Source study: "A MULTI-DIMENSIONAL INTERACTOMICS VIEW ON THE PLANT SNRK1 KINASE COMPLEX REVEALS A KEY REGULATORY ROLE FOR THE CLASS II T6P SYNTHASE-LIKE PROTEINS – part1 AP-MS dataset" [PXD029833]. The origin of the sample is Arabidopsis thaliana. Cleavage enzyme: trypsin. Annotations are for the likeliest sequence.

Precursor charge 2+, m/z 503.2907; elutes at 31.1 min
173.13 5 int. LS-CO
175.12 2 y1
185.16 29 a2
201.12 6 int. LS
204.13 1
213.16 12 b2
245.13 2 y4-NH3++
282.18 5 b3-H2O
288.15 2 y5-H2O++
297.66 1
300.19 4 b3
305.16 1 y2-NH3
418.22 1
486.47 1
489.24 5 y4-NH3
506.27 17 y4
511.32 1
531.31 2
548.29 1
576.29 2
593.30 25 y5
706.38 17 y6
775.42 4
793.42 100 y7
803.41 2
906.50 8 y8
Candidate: VLSLSPSFR - 0.99
PTMs: none | Chemical formula: C46H76N12O13 | Monoisotopic mass: 1004.5655 Da | Precursor error: +1.4 ppm | Explained intensity: 94% | Bonds covered: 6 of 8 | Order not shown by the fragments: P6-F8